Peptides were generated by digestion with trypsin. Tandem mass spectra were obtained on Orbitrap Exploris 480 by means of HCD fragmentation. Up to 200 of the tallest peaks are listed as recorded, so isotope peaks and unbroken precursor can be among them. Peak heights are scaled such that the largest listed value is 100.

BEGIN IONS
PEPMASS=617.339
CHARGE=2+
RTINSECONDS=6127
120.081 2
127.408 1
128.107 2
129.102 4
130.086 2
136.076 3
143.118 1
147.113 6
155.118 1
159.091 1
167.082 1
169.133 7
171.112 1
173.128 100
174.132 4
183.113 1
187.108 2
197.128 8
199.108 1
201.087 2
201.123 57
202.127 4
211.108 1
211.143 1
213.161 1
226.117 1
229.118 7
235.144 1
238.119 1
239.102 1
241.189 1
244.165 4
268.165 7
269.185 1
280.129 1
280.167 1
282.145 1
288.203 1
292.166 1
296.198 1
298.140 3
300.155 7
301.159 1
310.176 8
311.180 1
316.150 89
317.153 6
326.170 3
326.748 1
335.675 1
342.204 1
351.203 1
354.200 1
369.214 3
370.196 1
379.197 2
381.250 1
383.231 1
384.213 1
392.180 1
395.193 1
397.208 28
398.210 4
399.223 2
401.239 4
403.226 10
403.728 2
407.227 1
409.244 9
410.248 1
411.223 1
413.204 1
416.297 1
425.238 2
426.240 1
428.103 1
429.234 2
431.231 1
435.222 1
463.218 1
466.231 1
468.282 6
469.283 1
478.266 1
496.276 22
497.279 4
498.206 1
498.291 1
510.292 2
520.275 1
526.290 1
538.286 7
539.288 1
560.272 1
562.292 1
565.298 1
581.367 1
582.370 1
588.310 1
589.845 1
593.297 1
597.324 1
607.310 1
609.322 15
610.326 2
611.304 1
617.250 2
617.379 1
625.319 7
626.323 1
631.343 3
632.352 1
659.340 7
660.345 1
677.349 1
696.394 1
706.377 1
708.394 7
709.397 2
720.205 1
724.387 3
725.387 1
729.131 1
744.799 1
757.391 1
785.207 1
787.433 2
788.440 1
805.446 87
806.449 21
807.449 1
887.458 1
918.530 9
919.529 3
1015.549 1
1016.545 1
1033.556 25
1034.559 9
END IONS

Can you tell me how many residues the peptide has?
11 residues.

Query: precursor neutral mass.
1232.663 Da, from (m/z − 1.00728) × 2.

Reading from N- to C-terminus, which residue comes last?
The residue is lysine (K).

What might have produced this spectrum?
SLDLPVAEVYK (prob. 0.99)

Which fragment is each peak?
147.113 [y1+], 310.176 [y2+], 409.244 [y3+], 538.286 [y4+], 609.322 [y5+], 708.394 [y6+], 805.446 [y7+], 403.226 [y7++], 918.530 [y8+], 1033.556 [y9+], 201.123 [b2+], 316.150 [b3+], 429.234 [b4+], 526.290 [b5+], 696.394 [b7+], 129.102 [y1-H2O+], 130.086 [y1-NH3+], 292.166 [y2-H2O+], 520.275 [y4-H2O+], 787.433 [y7-H2O+], 1015.549 [y9-H2O+], 183.113 [b2-H2O+], 298.140 [b3-H2O+], 411.223 [b4-H2O+], 173.128 [a2+], 401.239 [a4+], 498.291 [a5+], 143.118 [internal-VA-CO], 169.133 [internal-PV-CO], 171.112 [internal-VA], 197.128 [internal-PV], 201.087 [internal-AE], 211.143 [internal-LP], 229.118 [internal-LD], 268.165 [internal-PVA], 282.145 [internal-VAE-H2O], 300.155 [internal-VAE], 326.170 [internal-DLP], 342.204 [internal-LDL], 381.250 [internal-LPVA], 392.180 [internal-EVY], 397.208 [internal-PVAE], 399.223 [internal-VAEV], 425.238 [internal-DLPV], 463.218 [internal-AEVY], 496.276 [internal-PVAEV], 659.340 [internal-PVAEVY], 136.076 [Imm-Y], 174.132 [a2+ isotope], 202.127 [b2+ isotope], 301.159 [internal-VAE isotope], 311.180 [y2+ isotope], 317.153 [b3+ isotope], 398.210 [internal-PVAE isotope], 403.728 [y7++ isotope], 410.248 [y3+ isotope], 426.240 [internal-DLPV isotope], 497.279 [internal-PVAEV isotope], 539.288 [y4+ isotope], 610.326 [y5+ isotope], 660.345 [internal-PVAEVY isotope], 709.397 [y6+ isotope], 788.440 [y7-H2O+ isotope], 806.449 [y7+ isotope], 807.449 [y7+ 2nd isotope], 919.529 [y8+ isotope], 1016.545 [y9-H2O+ isotope], 1034.559 [y9+ isotope]

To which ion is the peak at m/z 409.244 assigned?
The peak at m/z 409.244 is the ion y3+, which here means the last 3 residues (VYK), charge 1+.

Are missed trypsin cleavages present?
None present.

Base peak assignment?
The peak at m/z 173.128 comes from a2+, that is, the first 2 residues (SL), charge 1+, minus CO.

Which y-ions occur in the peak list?
y1, y2, y3, y4, y5, y6, y7, y8 and y9.